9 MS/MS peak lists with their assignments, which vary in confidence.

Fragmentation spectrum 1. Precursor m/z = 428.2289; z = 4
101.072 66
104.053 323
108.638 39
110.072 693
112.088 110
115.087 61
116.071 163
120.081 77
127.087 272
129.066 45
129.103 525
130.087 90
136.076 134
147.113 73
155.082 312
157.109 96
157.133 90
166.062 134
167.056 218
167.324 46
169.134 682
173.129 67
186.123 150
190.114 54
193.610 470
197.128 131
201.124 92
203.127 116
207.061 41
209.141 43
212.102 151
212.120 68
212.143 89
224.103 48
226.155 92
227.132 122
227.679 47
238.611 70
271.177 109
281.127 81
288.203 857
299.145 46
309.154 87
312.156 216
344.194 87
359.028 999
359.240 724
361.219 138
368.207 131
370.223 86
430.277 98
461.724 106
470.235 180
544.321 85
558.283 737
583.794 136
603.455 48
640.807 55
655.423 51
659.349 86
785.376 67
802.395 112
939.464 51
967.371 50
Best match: KTNQTVVHE[+14.0157]DNAAIR (prob. 85%); or KTNQTVVHED[+14.0157]NAAIR (prob. 5%)
Localization is not certain.
Calculated monoisotopic mass: 1708.8856 Da | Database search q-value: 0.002
Identified fragments for the first candidate:
101.072 66 imm Q
104.053 323 ?
108.638 39 ?
110.072 693 imm H
112.088 110 imm R-NH3
115.087 61 ?
116.071 163 ?
120.081 77 ?
127.087 272 ?
129.066 45 ?
129.103 525 ?
130.087 90 ?
136.076 134 ?
147.113 73 ?
155.082 312 ?
157.109 96 y1-H2O+
157.133 90 ?
166.062 134 ?
167.056 218 ?
167.324 46 ?
169.134 682 ?
173.129 67 ?
186.123 150 ?
190.114 54 ?
193.610 470 ?
197.128 131 ?
201.124 92 ?
203.127 116 ?
207.061 41 ?
209.141 43 ?
212.102 151 ?
212.120 68 ?
212.143 89 ?
224.103 48 ?
226.155 92 ?
227.132 122 ?
227.679 47 ?
238.611 70 ?
271.177 109 y2-NH3+
281.127 81 ?
288.203 857 y2+
299.145 46 ?
309.154 87 ?
312.156 216 ?
344.194 87 b3+
359.028 999 ?
359.240 724 y3+
361.219 138 ?
368.207 131 ?
370.223 86 ?
430.277 98 y4+
461.724 106 y8-NH3++
470.235 180 y8++
544.321 85 y5+
558.283 737 ?
583.794 136 b10++
603.455 48 ?
640.807 55 b11++
655.423 51 ?
659.349 86 y6+
785.376 67 y7-NH3+
802.395 112 ?
939.464 51 y8+
967.371 50 ?

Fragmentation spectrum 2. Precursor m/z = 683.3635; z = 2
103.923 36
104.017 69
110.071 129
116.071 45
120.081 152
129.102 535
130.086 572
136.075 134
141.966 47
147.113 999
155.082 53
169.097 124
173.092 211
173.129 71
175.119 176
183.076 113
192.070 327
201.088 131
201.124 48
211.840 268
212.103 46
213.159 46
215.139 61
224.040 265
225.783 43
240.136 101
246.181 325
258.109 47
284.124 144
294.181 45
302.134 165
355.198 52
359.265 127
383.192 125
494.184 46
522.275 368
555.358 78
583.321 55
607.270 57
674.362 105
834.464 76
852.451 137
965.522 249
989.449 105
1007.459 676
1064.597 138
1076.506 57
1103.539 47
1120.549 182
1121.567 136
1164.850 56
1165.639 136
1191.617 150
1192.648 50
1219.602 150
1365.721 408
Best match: EATVLELNDLVK with a sodium ion in place of a proton (+21.982 Da); the site is not settled (prob. 90%)
Identified fragments:
103.923 36 ?
104.017 69 ?
110.071 129 ?
116.071 45 ?
120.081 152 ?
129.102 535 y1-H2O+
130.086 572 y1-NH3+
136.075 134 ?
141.966 47 ?
147.113 999 y1+
155.082 53 ?
169.097 124 ?
173.092 211 a2+
173.129 71 int TV-CO
175.119 176 ?
183.076 113 b2-H2O+
192.070 327 ?
201.088 131 b2+
201.124 48 int TV
211.840 268 ?
212.103 46 ?
213.159 46 int VL
215.139 61 ?
224.040 265 ?
225.783 43 ?
240.136 101 ?
246.181 325 y2+
258.109 47 ?
284.124 144 b3-H2O+
294.181 45 ?
302.134 165 b3+
355.198 52 ?
359.265 127 y3+
383.192 125 b4-H2O+
494.184 46 int E[+21.9819]LND
522.275 368 ?
555.358 78 ?
583.321 55 y10++
607.270 57 ?
674.362 105 precursor-H2O++
834.464 76 ?
852.451 137 y7+
965.522 249 y8+
989.449 105 b9-H2O+
1007.459 676 b9+
1064.597 138 y9+
1076.506 57 ?
1103.539 47 b10-NH3+
1120.549 182 b10+
1121.567 136 ?
1164.850 56 ?
1165.639 136 y10+
1191.617 150 a11+
1192.648 50 ?
1219.602 150 b11+
1365.721 408 precursor+

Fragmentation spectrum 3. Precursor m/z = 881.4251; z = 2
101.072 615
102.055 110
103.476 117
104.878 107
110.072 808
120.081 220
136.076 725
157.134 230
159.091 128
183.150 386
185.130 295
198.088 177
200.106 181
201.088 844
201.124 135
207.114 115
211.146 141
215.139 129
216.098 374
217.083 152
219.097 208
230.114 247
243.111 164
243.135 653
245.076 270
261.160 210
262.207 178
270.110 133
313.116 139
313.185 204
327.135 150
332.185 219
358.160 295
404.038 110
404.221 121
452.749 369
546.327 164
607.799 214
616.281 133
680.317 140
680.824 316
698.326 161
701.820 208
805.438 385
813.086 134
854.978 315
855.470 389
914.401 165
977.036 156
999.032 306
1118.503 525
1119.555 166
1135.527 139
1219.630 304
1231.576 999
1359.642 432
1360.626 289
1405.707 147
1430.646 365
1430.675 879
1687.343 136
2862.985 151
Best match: GGTEVHFGEFGIQALEA (prob. 90%)
Calculated monoisotopic mass: 1760.8370 Da | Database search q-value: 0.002 | Cleavage: one end was not made by the enzyme
Identified fragments:
101.072 615 imm Q
102.055 110 imm E
103.476 117 ?
104.878 107 ?
110.072 808 imm H
120.081 220 imm F
136.076 725 ?
157.134 230 ?
159.091 128 ?
183.150 386 ?
185.130 295 ?
198.088 177 b3-H2O+
200.106 181 ?
201.088 844 y2-H2O+
201.124 135 ?
207.114 115 ?
211.146 141 ?
215.139 129 ?
216.098 374 b3+
217.083 152 ?
219.097 208 y2+
230.114 247 ?
243.111 164 ?
243.135 653 ?
245.076 270 ?
261.160 210 ?
262.207 178 ?
270.110 133 ?
313.116 139 ?
313.185 204 int IQA
327.135 150 b4-H2O+
332.185 219 y3+
358.160 295 ?
404.038 110 ?
404.221 121 ?
452.749 369 ?
546.327 164 ?
607.799 214 ?
616.281 133 b12++
680.317 140 b13++
680.824 316 ?
698.326 161 ?
701.820 208 ?
805.438 385 ?
813.086 134 ?
854.978 315 ?
855.470 389 ?
914.401 165 b9+
977.036 156 ?
999.032 306 ?
1118.503 525 b11+
1119.555 166 ?
1135.527 139 ?
1219.630 304 ?
1231.576 999 b12+
1359.642 432 b13+
1360.626 289 ?
1405.707 147 ?
1430.646 365 ?
1430.675 879 b14+
1687.343 136 ?
2862.985 151 ?

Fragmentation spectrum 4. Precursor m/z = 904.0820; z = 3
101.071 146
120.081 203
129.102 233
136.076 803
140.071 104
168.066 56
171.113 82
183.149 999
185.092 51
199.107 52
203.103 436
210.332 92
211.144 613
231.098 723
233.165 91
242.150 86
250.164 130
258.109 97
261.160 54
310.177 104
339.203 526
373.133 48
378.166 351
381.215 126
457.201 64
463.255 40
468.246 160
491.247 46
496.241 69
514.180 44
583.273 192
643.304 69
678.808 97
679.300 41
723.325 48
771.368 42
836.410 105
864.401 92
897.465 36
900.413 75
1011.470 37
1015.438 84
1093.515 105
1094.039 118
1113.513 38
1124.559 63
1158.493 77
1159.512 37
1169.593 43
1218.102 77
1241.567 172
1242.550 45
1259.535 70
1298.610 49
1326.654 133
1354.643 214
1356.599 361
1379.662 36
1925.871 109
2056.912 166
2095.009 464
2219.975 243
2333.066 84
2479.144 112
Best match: TEFLYMGRDQLPTE[+14.0157]DEQFDAYK (prob. 90%)
Calculated monoisotopic mass: 2709.2268 Da | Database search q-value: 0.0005
Identified fragments:
101.071 146 imm Q
120.081 203 imm F
129.102 233 y1-H2O+
136.076 803 imm Y
140.071 104 ?
168.066 56 ?
171.113 82 int PT-CO
183.149 999 int LP-CO
185.092 51 ?
199.107 52 int PT
203.103 436 a2+
210.332 92 ?
211.144 613 int LP
231.098 723 b2+
233.165 91 int FL-CO
242.150 86 int QL
250.164 130 ?
258.109 97 int EQ
261.160 54 int FL
310.177 104 y2+
339.203 526 int QLP
373.133 48 int DEQ
378.166 351 b3+
381.215 126 y3+
457.201 64 ?
463.255 40 a4+
468.246 160 ?
491.247 46 b4+
496.241 69 y4+
514.180 44 ?
583.273 192 ?
643.304 69 y5+
678.808 97 y11++
679.300 41 ?
723.325 48 ?
771.368 42 y6+
836.410 105 ?
864.401 92 ?
897.465 36 ?
900.413 75 y7+
1011.470 37 ?
1015.438 84 y8+
1093.515 105 ?
1094.039 118 ?
1113.513 38 b9+
1124.559 63 ?
1158.493 77 y9+
1159.512 37 ?
1169.593 43 ?
1218.102 77 ?
1241.567 172 b10+
1242.550 45 ?
1259.535 70 y10+
1298.610 49 ?
1326.654 133 a11+
1354.643 214 b11+
1356.599 361 y11+
1379.662 36 ?
1925.871 109 y16+
2056.912 166 y17+
2095.009 464 ?
2219.975 243 y18+
2333.066 84 y19+
2479.144 112 ?

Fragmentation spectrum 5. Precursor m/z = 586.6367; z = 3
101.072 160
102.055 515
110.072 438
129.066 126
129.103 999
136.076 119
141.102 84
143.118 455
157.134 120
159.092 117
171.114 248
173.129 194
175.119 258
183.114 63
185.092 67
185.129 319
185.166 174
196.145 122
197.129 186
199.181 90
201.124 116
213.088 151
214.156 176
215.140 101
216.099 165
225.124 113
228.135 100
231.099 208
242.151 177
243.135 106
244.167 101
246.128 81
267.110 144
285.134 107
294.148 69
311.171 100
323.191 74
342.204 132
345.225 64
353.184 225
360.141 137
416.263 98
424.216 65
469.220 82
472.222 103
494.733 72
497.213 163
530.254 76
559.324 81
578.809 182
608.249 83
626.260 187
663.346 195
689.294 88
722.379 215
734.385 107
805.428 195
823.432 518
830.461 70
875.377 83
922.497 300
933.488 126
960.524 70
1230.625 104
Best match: AGLNTANGHVTYE[+14.0157]AVAR (prob. 90%)
Calculated monoisotopic mass: 1756.8856 Da | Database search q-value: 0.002
Identified fragments:
101.072 160 a2+
102.055 515 ?
110.072 438 imm H
129.066 126 b2+
129.103 999 ?
136.076 119 imm Y
141.102 84 ?
143.118 455 ?
157.134 120 ?
159.092 117 ?
171.114 248 ?
173.129 194 ?
175.119 258 y1+
183.114 63 ?
185.092 67 ?
185.129 319 ?
185.166 174 ?
196.145 122 ?
197.129 186 ?
199.181 90 ?
201.124 116 ?
213.088 151 ?
214.156 176 a3+
215.140 101 ?
216.099 165 ?
225.124 113 ?
228.135 100 ?
231.099 208 ?
242.151 177 b3+
243.135 106 ?
244.167 101 ?
246.128 81 ?
267.110 144 ?
285.134 107 ?
294.148 69 ?
311.171 100 ?
323.191 74 ?
342.204 132 ?
345.225 64 y3+
353.184 225 y6-NH3++
360.141 137 ?
416.263 98 y4+
424.216 65 ?
469.220 82 ?
472.222 103 ?
494.733 72 ?
497.213 163 ?
530.254 76 ?
559.324 81 y5+
578.809 182 ?
608.249 83 ?
626.260 187 ?
663.346 195 ?
689.294 88 ?
722.379 215 y6+
734.385 107 ?
805.428 195 y7-H2O+
823.432 518 y7+
830.461 70 ?
875.377 83 ?
922.497 300 y8+
933.488 126 ?
960.524 70 ?
1230.625 104 y11+

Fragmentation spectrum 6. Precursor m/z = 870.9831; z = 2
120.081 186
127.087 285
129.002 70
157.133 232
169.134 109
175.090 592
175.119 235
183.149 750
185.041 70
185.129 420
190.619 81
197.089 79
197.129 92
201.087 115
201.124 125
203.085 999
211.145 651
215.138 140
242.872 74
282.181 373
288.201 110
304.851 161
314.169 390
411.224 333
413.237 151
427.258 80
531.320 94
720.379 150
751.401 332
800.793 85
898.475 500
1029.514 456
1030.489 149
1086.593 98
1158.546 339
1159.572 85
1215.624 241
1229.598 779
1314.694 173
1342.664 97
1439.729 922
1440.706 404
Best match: ALEIVEAGIE[+14.0157]EVWIR (prob. 40%); or ALEIVEAGIEE[+14.0157]VWIR (prob. 40%)
Localization is not certain.
Identified fragments for the first candidate:
120.081 186 ?
127.087 285 ?
129.002 70 ?
157.133 232 a2+
169.134 109 ?
175.090 592 ?
175.119 235 y1+
183.149 750 ?
185.041 70 ?
185.129 420 b2+
190.619 81 ?
197.089 79 ?
197.129 92 ?
201.087 115 ?
201.124 125 ?
203.085 999 ?
211.145 651 ?
215.138 140 ?
242.872 74 ?
282.181 373 ?
288.201 110 y2+
304.851 161 ?
314.169 390 b3+
411.224 333 ?
413.237 151 ?
427.258 80 b4+
531.320 94 ?
720.379 150 ?
751.401 332 ?
800.793 85 ?
898.475 500 ?
1029.514 456 ?
1030.489 149 ?
1086.593 98 y9+
1158.546 339 ?
1159.572 85 ?
1215.624 241 y10+
1229.598 779 ?
1314.694 173 y11+
1342.664 97 ?
1439.729 922 ?
1440.706 404 ?

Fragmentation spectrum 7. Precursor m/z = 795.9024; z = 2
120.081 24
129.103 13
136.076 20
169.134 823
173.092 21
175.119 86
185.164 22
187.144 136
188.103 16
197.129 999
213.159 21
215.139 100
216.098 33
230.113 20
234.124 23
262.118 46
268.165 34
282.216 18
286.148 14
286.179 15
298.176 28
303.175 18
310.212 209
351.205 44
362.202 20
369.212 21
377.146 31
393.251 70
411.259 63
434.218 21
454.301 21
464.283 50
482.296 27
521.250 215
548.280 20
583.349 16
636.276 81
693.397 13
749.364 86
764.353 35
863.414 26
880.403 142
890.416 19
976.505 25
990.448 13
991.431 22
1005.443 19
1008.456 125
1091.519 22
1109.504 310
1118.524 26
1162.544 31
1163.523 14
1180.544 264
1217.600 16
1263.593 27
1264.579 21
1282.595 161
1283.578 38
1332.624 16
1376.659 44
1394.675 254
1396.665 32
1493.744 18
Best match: PVITATQMLDSMQR (prob. 99%)
Calculated monoisotopic mass: 1589.7905 Da | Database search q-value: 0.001
Identified fragments:
120.081 24 ?
129.103 13 ?
136.076 20 ?
169.134 823 a2+
173.092 21 int TA
175.119 86 y1+
185.164 22 int VI-CO
187.144 136 int IT-CO
188.103 16 ?
197.129 999 b2+
213.159 21 int VI
215.139 100 int IT
216.098 33 ?
230.113 20 int TQ
234.124 23 ?
262.118 46 ?
268.165 34 ?
282.216 18 a3+
286.148 14 y2-NH3+
286.179 15 ?
298.176 28 ?
303.175 18 y2+
310.212 209 b3+
351.205 44 ?
362.202 20 ?
369.212 21 ?
377.146 31 ?
393.251 70 b4-H2O+
411.259 63 b4+
434.218 21 y3+
454.301 21 a5+
464.283 50 b5-H2O+
482.296 27 b5+
521.250 215 y4+
548.280 20 ?
583.349 16 b6+
636.276 81 y5+
693.397 13 b7-H2O+
749.364 86 y6+
764.353 35 ?
863.414 26 ?
880.403 142 y7+
890.416 19 ?
976.505 25 ?
990.448 13 y8-H2O+
991.431 22 y8-NH3+
1005.443 19 ?
1008.456 125 y8+
1091.519 22 ?
1109.504 310 y9+
1118.524 26 ?
1162.544 31 y10-H2O+
1163.523 14 y10-NH3+
1180.544 264 y10+
1217.600 16 ?
1263.593 27 y11-H2O+
1264.579 21 ?
1282.595 161 ?
1283.578 38 ?
1332.624 16 ?
1376.659 44 y12-H2O+
1394.675 254 y12+
1396.665 32 ?
1493.744 18 y13+

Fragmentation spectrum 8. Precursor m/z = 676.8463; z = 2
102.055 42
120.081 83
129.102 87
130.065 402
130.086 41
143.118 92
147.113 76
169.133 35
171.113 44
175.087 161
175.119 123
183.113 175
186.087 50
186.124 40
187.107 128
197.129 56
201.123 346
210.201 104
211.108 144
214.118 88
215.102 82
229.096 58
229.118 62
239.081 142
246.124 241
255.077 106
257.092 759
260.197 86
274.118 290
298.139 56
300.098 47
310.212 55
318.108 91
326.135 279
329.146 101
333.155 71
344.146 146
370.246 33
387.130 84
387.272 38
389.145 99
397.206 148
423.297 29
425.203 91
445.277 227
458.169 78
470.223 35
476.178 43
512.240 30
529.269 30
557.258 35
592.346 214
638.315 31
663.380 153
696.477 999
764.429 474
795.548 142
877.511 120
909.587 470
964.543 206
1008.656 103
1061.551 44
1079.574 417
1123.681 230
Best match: AW[+15.9949]DSITAFGQLK (prob. 75%)
Identified fragments:
102.055 42 ?
120.081 83 imm F
129.102 87 y1-H2O+
130.065 402 ?
130.086 41 y1-NH3+
143.118 92 ?
147.113 76 y1+
169.133 35 ?
171.113 44 ?
175.087 161 ?
175.119 123 ?
183.113 175 ?
186.087 50 ?
186.124 40 ?
187.107 128 ?
197.129 56 ?
201.123 346 ?
210.201 104 ?
211.108 144 ?
214.118 88 ?
215.102 82 ?
229.096 58 ?
229.118 62 ?
239.081 142 ?
246.124 241 a2+
255.077 106 ?
257.092 759 ?
260.197 86 y2+
274.118 290 b2+
298.139 56 ?
300.098 47 ?
310.212 55 ?
318.108 91 ?
326.135 279 ?
329.146 101 ?
333.155 71 int FGQ
344.146 146 ?
370.246 33 y3-H2O+
387.130 84 ?
387.272 38 ?
389.145 99 b3+
397.206 148 ?
423.297 29 ?
425.203 91 ?
445.277 227 y4+
458.169 78 b4-H2O+
470.223 35 ?
476.178 43 b4+
512.240 30 ?
529.269 30 ?
557.258 35 ?
592.346 214 y5+
638.315 31 ?
663.380 153 y6+
696.477 999 ?
764.429 474 y7+
795.548 142 ?
877.511 120 y8+
909.587 470 ?
964.543 206 y9+
1008.656 103 ?
1061.551 44 ?
1079.574 417 y10+
1123.681 230 ?

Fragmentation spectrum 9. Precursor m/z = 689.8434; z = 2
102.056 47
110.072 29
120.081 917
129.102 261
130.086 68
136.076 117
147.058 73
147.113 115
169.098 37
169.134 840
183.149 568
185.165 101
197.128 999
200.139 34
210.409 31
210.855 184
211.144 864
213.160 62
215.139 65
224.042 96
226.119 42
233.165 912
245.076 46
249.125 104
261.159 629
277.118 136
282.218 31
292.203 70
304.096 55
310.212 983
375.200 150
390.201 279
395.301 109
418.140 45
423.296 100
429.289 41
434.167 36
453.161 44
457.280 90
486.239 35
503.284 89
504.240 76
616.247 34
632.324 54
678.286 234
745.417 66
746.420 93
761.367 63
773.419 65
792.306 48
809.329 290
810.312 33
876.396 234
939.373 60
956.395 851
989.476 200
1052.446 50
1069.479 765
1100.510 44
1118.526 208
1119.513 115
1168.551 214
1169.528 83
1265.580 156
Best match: LFEIDEELNEK (prob. 90%)
Calculated monoisotopic mass: 1377.6664 Da
Identified fragments:
102.056 47 imm E
110.072 29 ?
120.081 917 imm F
129.102 261 y1-H2O+
130.086 68 y1-NH3+
136.076 117 ?
147.058 73 ?
147.113 115 y1+
169.098 37 ?
169.134 840 ?
183.149 568 ?
185.165 101 ?
197.128 999 ?
200.139 34 ?
210.409 31 ?
210.855 184 ?
211.144 864 ?
213.160 62 ?
215.139 65 ?
224.042 96 ?
226.119 42 ?
233.165 912 a2+
245.076 46 ?
249.125 104 ?
261.159 629 b2+
277.118 136 ?
282.218 31 ?
292.203 70 ?
304.096 55 ?
310.212 983 ?
375.200 150 ?
390.201 279 b3+
395.301 109 ?
418.140 45 ?
423.296 100 ?
429.289 41 ?
434.167 36 ?
453.161 44 ?
457.280 90 ?
486.239 35 y8-H2O++
503.284 89 b4+
504.240 76 ?
616.247 34 ?
632.324 54 y5+
678.286 234 ?
745.417 66 ?
746.420 93 ?
761.367 63 y6+
773.419 65 ?
792.306 48 ?
809.329 290 ?
810.312 33 ?
876.396 234 b7+
939.373 60 ?
956.395 851 ?
989.476 200 b8+
1052.446 50 ?
1069.479 765 ?
1100.510 44 y9-H2O+
1118.526 208 y9+
1119.513 115 ?
1168.551 214 ?
1169.528 83 ?
1265.580 156 y10+

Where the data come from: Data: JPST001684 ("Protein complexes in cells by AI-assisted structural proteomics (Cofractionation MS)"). Species of origin: Bacillus subtilis subsp. subtilis str. 168. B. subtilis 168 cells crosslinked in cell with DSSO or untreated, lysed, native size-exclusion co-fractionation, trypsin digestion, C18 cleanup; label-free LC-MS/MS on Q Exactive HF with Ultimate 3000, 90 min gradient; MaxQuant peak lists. The protease here was trypsin.